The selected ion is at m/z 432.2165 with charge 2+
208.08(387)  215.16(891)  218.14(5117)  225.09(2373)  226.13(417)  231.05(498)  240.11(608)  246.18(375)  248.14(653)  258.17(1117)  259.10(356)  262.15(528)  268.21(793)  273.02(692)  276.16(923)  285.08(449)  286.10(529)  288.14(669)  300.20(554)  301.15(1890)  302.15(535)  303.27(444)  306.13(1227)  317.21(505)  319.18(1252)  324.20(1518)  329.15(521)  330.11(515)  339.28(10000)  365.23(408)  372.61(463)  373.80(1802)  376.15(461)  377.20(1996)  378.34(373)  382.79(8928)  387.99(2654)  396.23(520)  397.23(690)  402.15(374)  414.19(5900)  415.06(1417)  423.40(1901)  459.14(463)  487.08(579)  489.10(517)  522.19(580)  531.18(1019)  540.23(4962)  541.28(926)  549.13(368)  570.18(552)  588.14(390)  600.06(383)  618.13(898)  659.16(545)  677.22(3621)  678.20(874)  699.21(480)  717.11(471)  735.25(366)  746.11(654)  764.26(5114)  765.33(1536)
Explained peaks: 258.17: y2-H2O+; 276.16: y2+; 306.13: b3-H2O+; 324.20: b3+; 339.28: y5++; 373.80: y6-H2O++; 377.20: y3+; 378.34: y3+ M+1; 382.79: y6++; 423.40: precursor-H2O++; 540.23: y4+; 541.28: y4+ M+1; 570.18: b5-H2O+; 677.22: y5+; 678.20: y5+ M+1; 699.21: b6-H2O+; 764.26: y6+; 765.33: y6+ M+1
Best match: VSHYTEK [99%]
Elemental formula: C38H58N10O13; Mass error: -0.0 ppm; Matched intensity: 53%; Neutral mass: 862.418 Da; Residues whose order the peaks leave open: E6-K7

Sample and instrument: The sample was sourced from Bacillus subtilis subsp. subtilis NCIB 3610 = ATCC 6051 = DSM 10. The sample: strain: NCIB 3610; material: pellicle biofilm cells; time: 28 h. Peptides were produced with trypsin as the protease. Spectra were acquired by HCD fragmentation. Fragment m/z values are accurate only to about 0.5.